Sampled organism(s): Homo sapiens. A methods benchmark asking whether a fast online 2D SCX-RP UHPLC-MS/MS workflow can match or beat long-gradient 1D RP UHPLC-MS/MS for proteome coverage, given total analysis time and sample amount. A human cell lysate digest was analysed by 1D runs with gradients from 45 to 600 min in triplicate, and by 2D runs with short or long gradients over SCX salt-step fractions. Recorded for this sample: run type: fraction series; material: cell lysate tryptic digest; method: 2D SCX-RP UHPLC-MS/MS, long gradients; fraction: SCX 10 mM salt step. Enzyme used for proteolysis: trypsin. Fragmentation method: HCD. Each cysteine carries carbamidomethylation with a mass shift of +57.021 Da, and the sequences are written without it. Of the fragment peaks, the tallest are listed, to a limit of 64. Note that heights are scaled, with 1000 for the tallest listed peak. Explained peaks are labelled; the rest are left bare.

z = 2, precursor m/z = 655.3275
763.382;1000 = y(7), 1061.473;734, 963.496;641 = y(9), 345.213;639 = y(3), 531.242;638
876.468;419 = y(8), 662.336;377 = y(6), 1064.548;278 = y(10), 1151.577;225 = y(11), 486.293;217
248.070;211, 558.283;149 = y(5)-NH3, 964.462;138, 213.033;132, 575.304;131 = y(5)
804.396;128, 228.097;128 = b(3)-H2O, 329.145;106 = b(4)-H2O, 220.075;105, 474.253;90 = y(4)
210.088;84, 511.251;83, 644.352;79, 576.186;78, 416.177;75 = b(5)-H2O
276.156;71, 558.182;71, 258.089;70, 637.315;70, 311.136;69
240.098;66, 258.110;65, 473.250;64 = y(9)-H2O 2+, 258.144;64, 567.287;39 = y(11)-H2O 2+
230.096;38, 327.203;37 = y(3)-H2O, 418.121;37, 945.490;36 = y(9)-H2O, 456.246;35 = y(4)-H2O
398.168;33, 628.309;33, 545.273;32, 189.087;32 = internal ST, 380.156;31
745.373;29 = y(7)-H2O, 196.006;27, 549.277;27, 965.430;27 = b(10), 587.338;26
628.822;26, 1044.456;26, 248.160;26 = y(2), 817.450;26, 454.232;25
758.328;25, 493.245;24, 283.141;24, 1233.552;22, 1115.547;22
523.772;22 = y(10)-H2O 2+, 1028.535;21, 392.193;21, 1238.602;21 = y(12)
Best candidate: ASSTSLTSTQ[Deamidated]PTK
Assignment confidence: 0.99
Modified residues: deamidation on Q10
Molecular formula: C53H92N14O24
Intensity explained: 55%
Protein's organism: Homo sapiens